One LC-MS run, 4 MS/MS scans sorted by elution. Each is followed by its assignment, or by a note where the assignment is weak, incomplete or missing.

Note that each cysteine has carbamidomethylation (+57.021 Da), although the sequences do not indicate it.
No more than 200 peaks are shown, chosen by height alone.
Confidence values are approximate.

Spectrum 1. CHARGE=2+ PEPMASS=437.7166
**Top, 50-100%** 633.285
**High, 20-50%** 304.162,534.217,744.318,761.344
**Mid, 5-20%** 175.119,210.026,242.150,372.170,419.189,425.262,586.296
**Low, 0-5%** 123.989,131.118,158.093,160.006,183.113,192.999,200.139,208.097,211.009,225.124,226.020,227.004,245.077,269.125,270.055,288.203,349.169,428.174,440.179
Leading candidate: LQVDDER
Probability correct: 99%
Formula: C35H59N11O15
Error: -0.6 ppm
Matched intensity: 83%
Observed mass: 873.419 Da
Labelled peaks: 633.285 y5 | 744.318 y6-17 | 304.162 y2 | 761.344 y6 | 534.217 y4 | 419.189 y3 | 372.170 y6-18(2+) | 242.150 b2 | 175.119 y1 | 225.124 b2-17 | 245.077 internal DE | 158.093 y1-17

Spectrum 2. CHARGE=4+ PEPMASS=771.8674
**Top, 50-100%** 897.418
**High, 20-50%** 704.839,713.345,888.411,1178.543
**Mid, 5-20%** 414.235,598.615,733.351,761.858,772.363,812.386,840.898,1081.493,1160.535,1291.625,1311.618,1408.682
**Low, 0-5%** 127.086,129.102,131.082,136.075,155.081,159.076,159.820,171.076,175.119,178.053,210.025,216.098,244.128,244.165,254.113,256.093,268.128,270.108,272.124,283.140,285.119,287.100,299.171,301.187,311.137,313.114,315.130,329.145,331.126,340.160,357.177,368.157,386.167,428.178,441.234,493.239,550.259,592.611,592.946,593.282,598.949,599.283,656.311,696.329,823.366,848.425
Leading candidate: GDTGPP[Oxidation]GPQGLQGLP[Oxidation]GTGGPP[Oxidation]GENGKP[Oxidation]GEP[Oxidation]GPK
Probability correct: 30%
Observed mass: 3083.440 Da
Labelled peaks: 897.418 y19(2+) | 704.839 y14(2+) | 713.345 y7 | 1178.543 b13 | 888.411 y19-18(2+) | 1311.618 y13 | 1408.682 y14 | 761.858 y16(2+) | 1291.625 b14 | 1160.535 b13-18 | 414.235 y4 | 733.351 y15(2+) | 840.898 y18(2+) | 812.386 y17(2+) | 598.615 y19(3+) | 599.283 internal P[Oxidation]GENGK | 598.949 y19(3+) iso1 | 656.311 y13(2+) | 823.366 b9 | 386.167 internal P[Oxidation]GTGG | 550.259 internal PP[Oxidation]GPQG | 493.239 internal PP[Oxidation]GPQ | 171.076 internal P[Oxidation]G | 313.114 b4-18 | 272.124 internal P[Oxidation]GT | 331.126 b4 | 428.178 b5 | 299.171 internal QGL | 244.165 y2 | 357.177 y7(2+) | 329.145 internal P[Oxidation]GTG | 283.140 internal GPQ | 301.187 y3 | 268.128 internal GPP[Oxidation] | 340.160 internal GPQG | 129.102 y1-18 | 256.093 b3-18 | 254.113 internal P[Oxidation]GT-18 | 155.081 internal GP | 159.076 internal TG | 216.098 internal GTG | 127.086 internal GP-28 | 131.082 internal TG-28

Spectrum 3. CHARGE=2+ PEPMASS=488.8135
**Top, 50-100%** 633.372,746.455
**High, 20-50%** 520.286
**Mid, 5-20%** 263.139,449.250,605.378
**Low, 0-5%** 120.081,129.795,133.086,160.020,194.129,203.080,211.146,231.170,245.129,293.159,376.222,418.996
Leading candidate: YRLLSLLV
Probability correct: 55%
Observed mass: 975.612 Da
Labelled peaks: 633.372 b5 | 746.455 b6 | 605.378 a5 | 231.170 y2

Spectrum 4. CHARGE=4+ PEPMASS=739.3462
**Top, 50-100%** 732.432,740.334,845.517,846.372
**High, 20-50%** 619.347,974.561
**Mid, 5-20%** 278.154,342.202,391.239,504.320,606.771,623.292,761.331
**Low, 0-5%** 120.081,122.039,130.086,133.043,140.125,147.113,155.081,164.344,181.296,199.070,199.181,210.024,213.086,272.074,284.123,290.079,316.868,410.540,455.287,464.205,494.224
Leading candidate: GPEGPQGPP[Oxidation]GHQGPP[Oxidation]GPDECEILDIIMK
Probability correct: 30%
Observed mass: 2953.356 Da
Labelled peaks: 732.432 y6 | 845.517 y7 | 846.372 b18(2+) | 619.347 y5 | 974.561 y8 | 606.771 b13(2+) | 342.202 internal ILD | 278.154 y2 | 504.320 y4 | 391.239 y3 | 455.287 internal ILDI | 147.113 y1 | 213.086 internal PD | 290.079 internal EC | 284.123 b3 | 133.043 immonium C(cam) | 155.081 b2 | 130.086 y1-17

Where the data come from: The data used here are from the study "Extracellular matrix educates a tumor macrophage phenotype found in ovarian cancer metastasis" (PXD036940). Organism(s): Homo sapiens. Decellularized tissue sections; ECM enriched, solubilized in 8 M urea, reduced, alkylated, Lys-C and trypsin digested; label-free nanoUPLC-MS/MS (Orbitrap), Mascot search. Protease used: trypsin. Acquisition was done on Q Exactive.